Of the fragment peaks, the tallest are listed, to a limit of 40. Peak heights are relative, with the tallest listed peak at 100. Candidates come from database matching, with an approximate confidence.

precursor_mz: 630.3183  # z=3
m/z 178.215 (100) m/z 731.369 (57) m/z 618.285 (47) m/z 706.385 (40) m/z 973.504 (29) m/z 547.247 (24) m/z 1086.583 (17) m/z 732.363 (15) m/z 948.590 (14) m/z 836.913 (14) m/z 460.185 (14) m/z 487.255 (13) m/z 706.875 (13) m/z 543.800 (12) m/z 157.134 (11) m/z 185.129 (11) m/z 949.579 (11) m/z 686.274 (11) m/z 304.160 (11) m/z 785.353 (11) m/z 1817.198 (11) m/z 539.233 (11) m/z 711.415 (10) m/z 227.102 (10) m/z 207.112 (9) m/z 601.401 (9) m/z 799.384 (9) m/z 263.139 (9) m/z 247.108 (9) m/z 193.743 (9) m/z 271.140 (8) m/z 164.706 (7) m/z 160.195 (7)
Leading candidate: QDFSPEVLK(+114.04)LANEER
Reliability: 99%
Modified residues: a diglycine remnant of ubiquitin on K9; Formula: C81H129N23O29; Protein: Rab3 GTPase-activating protein non-catalytic subunit (RAB3GAP2, Q9H2M9); Position in protein: 949-963; Neutral mass: 1887.933 Da; Order not shown by the fragments: Q1-S4, P5-V7, N12-E13, E14-R15
Peak annotations: internal LA-28 (157.134) | internal LA (185.129) | internal PE (227.102) | y2 (304.160) | b4-18 (460.185) | y7^2 (487.255) | y8^2 (543.800) | y4 (547.247) | y5 (618.285) | b6-18 (686.274) | y11^2 (706.385) | y6 (731.369) | b7-18 (785.353) | y7 (973.504) | y8 (1086.583)

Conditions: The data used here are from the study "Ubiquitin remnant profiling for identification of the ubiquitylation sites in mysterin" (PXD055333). Sample: Homo sapiens. Conditions of this sample: strain: HEK293T; material: cells; extract: K-ε-GG ubiquitin remnant peptide enrichment. Digest: trypsin. Mass spectrometer Orbitrap Fusion Lumos, fragmentation HCD.